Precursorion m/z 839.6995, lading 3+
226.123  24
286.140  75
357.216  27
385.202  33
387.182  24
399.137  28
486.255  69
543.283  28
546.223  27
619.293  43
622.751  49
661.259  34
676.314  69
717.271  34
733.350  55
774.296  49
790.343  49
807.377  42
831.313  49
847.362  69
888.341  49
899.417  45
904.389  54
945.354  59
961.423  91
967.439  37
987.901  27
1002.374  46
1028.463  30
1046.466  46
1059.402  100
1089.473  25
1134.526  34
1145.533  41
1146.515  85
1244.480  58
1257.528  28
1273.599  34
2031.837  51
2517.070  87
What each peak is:
ion	m/z
y3 +GS[+79.9663]R	399.137
y7	717.271
y8 +G	774.296
y9 +G	831.313
y10 +G	888.341
y11 +G	945.354
y12 +G	1002.374
y13 +G	1059.402
y16 +GGA	1244.480
y16^2	622.751
y23^2	987.901
y24 +G	2031.837
b3 +AVD	286.140
b4 +V	385.202
b5 +T	486.255
b6 +G	543.283
b10	899.417
b11 +F	1046.466
b12 +V	1145.533
b13 +Q	1273.599
y7-H3PO4	619.293
y8-H3PO4	676.314
y9-H3PO4	733.350
y12-H3PO4	904.389
y13-H3PO4	961.423
y15-H3PO4	1089.473
y16-H3PO4	1146.515
y24-H3PO4^2	967.439
b11-H2O	1028.463
precursor	2517.070
Sequences that fit:
  AVDVTGPDGSFVQGGAGGGGGGGGGFGS[+79.9663]R | almost certain, 99%
Elemental formula: C101H154N33O41P | Monoisotopic mass: 2516.0718 Da | Precursor error: +1.9 ppm | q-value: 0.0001 | Observed mass: 2516.077 Da

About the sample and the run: Recorded for this sample: organism: Hordeum vulgare; strain: Golden Promise; material: embryo; extract: phosphopeptide enrichment (HAMMOC, titania). Proteolysis: trypsin. Source instrument: TripleTOF 5600.